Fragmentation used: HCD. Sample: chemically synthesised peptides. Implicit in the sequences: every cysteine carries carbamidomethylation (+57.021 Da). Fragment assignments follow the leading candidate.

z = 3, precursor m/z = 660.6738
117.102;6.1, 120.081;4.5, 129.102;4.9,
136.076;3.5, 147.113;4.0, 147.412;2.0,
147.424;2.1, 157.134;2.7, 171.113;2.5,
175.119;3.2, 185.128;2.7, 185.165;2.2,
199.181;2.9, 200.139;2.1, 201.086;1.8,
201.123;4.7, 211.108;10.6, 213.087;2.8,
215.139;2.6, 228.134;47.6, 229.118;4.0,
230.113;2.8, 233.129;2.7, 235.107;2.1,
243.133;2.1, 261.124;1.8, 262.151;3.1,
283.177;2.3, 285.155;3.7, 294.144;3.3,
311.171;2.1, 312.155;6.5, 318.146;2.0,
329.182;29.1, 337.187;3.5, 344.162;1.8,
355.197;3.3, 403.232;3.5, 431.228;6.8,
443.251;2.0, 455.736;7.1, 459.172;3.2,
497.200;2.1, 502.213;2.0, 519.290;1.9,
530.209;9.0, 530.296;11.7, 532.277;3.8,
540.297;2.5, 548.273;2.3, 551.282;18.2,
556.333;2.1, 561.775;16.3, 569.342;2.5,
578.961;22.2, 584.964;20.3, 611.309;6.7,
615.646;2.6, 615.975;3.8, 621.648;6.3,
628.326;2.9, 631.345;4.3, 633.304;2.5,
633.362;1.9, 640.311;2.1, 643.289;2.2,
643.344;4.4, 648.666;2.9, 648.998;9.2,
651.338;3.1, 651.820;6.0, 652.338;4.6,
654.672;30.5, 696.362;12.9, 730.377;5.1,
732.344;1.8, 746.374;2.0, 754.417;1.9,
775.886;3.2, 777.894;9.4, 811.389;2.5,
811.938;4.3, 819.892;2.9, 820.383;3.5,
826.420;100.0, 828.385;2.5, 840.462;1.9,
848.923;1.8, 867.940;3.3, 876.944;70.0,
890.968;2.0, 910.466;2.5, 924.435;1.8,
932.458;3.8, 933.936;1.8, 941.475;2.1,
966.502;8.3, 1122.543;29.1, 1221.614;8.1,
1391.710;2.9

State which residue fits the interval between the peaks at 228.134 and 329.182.
Measured gap 101.048 versus residue mass 101.048: a match to threonine (T).

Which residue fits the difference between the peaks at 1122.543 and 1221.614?
The match is valine (V): gap 99.071, residue mass 99.068.

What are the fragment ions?
175.12 [y1 +R] | 262.15 [y2 +S] | 519.29 [y4 +KE] | 811.39 [y6 +YE] | 910.47 [y7 +V] | 455.74 [y7²⁺] | 1122.54 [y9 +PD] | 561.78 [y9²⁺] | 1221.61 [y10 +V] | 611.31 [y10²⁺] | 1391.71 [y12 +GI] | 696.36 [y12²⁺] | 777.89 [y13²⁺ +Y] | 826.42 [y14²⁺ +P] | 551.28 [y14³⁺] | 876.94 [y15²⁺ +T] | 584.96 [y15³⁺] | 228.13 [b2 +VQ] | 329.18 [b3 +T] | 867.94 [y15-H2O²⁺] | 932.46 [y16-NH3²⁺] | 211.11 [b2-NH3] | 311.17 [b3-H2O] | 312.16 [b3-NH3] | 840.46 [b8-H2O] | 200.14 [a2] | 654.67 [prec-H2O³⁺] | 171.11 [int. GI] | 213.09 [int. PD] | 230.11 [int. QT] | 233.13 [int. PY-CO] | 261.12 [int. PY] | 318.15 [int. PYG] | 431.23 [int. PYGI] | 530.30 [int. PYGIV] | 136.08 [imm(Y)]

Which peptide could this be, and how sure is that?
VQTPYGIVPDVYEKESR - near certain, 99%